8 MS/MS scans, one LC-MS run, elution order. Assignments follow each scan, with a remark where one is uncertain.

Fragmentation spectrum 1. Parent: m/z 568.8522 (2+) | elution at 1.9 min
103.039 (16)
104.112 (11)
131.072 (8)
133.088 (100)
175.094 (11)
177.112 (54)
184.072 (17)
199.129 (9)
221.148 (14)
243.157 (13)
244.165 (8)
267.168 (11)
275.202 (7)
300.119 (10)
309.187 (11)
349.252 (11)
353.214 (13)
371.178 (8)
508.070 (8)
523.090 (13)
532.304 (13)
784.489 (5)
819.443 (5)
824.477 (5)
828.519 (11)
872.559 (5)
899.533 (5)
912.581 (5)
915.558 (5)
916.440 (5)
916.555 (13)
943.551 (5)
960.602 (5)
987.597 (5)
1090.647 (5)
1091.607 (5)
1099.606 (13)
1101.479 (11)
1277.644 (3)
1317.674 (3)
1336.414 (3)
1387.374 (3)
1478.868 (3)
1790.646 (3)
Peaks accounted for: none made
Sequence: unassigned

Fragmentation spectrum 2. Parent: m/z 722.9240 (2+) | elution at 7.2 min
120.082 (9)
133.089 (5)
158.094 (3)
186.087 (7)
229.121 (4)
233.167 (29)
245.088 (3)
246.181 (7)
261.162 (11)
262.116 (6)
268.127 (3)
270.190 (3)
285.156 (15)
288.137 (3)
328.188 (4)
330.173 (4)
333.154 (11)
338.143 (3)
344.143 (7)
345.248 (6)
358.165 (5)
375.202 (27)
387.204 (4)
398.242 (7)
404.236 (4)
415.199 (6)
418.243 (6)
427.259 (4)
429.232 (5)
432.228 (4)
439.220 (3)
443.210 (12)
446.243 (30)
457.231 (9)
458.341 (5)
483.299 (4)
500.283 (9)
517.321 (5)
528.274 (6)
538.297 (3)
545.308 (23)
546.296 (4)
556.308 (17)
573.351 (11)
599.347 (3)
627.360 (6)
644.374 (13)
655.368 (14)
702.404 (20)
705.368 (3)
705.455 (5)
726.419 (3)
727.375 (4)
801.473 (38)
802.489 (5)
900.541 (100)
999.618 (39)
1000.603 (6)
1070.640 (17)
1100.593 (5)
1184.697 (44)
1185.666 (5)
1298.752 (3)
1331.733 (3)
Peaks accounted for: none made
Sequence: no reliable match

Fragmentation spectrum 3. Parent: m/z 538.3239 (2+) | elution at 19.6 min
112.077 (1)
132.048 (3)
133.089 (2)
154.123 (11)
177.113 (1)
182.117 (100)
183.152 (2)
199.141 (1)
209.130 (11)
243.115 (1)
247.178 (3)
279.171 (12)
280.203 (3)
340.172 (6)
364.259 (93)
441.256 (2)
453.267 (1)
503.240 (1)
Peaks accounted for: none made
Sequence: none found

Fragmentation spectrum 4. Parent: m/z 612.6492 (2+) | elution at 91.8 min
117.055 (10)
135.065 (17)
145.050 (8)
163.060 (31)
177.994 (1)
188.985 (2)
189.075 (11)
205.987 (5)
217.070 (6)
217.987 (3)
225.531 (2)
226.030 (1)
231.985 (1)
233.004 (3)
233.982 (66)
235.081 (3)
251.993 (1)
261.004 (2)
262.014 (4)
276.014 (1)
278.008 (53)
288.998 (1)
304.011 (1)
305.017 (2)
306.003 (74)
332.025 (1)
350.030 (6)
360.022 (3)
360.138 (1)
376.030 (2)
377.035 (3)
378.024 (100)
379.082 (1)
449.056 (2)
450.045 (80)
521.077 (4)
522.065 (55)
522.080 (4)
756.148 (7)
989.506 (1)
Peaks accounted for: none made
Sequence: unidentified

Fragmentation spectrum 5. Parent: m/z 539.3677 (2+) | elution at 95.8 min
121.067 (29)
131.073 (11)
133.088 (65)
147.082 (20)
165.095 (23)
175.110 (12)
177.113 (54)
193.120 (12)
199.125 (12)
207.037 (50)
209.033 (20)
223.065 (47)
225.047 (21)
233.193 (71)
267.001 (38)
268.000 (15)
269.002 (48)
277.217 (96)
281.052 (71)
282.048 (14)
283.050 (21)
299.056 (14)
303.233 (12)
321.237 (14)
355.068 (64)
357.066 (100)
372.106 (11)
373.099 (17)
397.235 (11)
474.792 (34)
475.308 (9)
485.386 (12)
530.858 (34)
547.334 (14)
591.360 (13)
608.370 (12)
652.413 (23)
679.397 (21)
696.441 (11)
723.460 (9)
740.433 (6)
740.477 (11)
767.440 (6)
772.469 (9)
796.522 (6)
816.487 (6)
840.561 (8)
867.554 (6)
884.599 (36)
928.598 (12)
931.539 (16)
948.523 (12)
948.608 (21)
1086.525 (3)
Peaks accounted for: y5 = 652.413; y6 = 723.460; prec-NH3^2 = 530.858
Sequence: KILAVHLRK [30%]; anything else [70%]

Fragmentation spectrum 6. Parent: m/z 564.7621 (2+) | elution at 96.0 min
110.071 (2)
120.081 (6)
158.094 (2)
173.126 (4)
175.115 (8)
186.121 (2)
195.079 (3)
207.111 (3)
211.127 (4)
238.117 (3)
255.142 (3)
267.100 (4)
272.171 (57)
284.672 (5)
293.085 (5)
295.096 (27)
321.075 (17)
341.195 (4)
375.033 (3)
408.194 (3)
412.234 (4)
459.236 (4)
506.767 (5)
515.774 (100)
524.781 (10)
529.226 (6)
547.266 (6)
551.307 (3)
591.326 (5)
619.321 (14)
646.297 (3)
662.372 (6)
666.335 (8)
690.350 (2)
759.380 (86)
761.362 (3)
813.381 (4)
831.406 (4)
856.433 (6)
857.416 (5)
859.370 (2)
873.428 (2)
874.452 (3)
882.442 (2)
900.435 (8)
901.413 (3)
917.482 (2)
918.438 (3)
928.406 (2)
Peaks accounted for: y2 = 272.171; y6 = 813.381; b5 = 619.321; b6 = 690.350; y1-NH3 = 158.094; y2-NH3 = 255.142; y3-H3PO4 = 341.195; y4-H3PO4 = 412.234; b7-H3PO4 = 759.380; b8-H3PO4 = 856.433; a5 = 591.326; prec-H3PO4^2 = 515.774; Imm-F = 120.081
Sequence: DLSRFAS(ph)PR [75%]; anything else [25%]

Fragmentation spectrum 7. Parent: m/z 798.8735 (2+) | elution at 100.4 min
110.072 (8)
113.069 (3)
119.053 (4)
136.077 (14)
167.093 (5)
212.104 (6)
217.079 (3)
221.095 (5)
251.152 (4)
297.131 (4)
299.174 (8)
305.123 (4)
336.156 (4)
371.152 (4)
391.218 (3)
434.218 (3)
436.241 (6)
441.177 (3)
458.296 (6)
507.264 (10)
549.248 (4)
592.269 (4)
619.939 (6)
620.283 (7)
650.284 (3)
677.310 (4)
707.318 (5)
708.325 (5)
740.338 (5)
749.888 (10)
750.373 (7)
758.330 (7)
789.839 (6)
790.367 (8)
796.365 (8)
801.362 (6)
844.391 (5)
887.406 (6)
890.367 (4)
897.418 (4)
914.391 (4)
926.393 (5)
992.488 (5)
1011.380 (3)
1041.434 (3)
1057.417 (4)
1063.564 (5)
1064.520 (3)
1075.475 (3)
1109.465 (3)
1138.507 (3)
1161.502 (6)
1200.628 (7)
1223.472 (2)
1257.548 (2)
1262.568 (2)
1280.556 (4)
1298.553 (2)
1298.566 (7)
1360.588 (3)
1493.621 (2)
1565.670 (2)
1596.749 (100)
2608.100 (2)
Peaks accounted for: y4 = 458.296; y10 = 1161.502; y11 = 1298.566; b3 = 299.174; b5 = 507.264; y9-H3PO4 = 992.488; y11-H2O = 1280.556; b7-NH3 = 740.338; b11-H3PO4 = 1138.507; b12-H3PO4^2 = 620.283; prec-H3PO4^2 = 749.888; prec-NH3^2 = 790.367; Imm-H = 110.072; Imm-Y = 136.077
Sequence: NAIHASYTNS(ph)PTLK [55%]; NAIHASYT(ph)NSPTLK [10%]; NAIHAS(ph)YTNSPTLK [5%]; anything else [30%]

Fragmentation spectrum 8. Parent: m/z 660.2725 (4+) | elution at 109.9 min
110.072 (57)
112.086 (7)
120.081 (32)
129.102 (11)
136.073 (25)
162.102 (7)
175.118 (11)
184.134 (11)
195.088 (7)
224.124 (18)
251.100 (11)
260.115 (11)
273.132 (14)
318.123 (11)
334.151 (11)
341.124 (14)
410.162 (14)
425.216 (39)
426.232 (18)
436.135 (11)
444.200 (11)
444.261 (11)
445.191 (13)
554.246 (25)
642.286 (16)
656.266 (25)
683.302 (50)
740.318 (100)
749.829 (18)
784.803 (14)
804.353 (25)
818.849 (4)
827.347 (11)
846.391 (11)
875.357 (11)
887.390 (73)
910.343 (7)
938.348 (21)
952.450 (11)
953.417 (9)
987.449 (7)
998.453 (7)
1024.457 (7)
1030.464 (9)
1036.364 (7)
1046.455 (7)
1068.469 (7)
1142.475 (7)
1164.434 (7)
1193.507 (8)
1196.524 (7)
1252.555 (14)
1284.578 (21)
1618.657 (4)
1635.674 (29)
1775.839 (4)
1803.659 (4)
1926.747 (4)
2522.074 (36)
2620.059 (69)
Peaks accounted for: none made
Sequence: no confident match

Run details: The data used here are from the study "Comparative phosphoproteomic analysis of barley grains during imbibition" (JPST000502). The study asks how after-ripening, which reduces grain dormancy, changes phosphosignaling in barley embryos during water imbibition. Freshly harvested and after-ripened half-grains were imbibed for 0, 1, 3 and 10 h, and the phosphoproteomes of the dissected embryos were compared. Experimental condition: organism: Hordeum vulgare; strain: Golden Promise; material: embryo; extract: phosphopeptide enrichment (HAMMOC, titania). Protease: trypsin. Note that the instrument was TripleTOF 5600.